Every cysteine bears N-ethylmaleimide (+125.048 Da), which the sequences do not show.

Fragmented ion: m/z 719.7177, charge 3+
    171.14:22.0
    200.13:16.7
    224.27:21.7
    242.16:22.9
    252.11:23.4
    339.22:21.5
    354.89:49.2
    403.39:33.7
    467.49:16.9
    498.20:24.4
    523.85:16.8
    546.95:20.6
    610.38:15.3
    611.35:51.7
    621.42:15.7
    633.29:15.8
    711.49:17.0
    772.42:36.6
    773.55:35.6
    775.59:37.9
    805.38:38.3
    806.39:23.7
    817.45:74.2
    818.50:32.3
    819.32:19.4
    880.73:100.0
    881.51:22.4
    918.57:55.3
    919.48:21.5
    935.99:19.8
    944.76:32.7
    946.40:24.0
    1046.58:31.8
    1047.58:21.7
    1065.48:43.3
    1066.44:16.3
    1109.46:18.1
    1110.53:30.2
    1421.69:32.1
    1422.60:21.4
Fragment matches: no assignments
Interpretation: no confident match

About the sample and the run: The study's record names Homo sapiens and Mus musculus. Digestion enzyme: trypsin. Precursors were fragmented using HCD; instrument: Orbitrap Fusion Lumos. Fragments were measured at unit resolution, so match them within 0.5 m/z.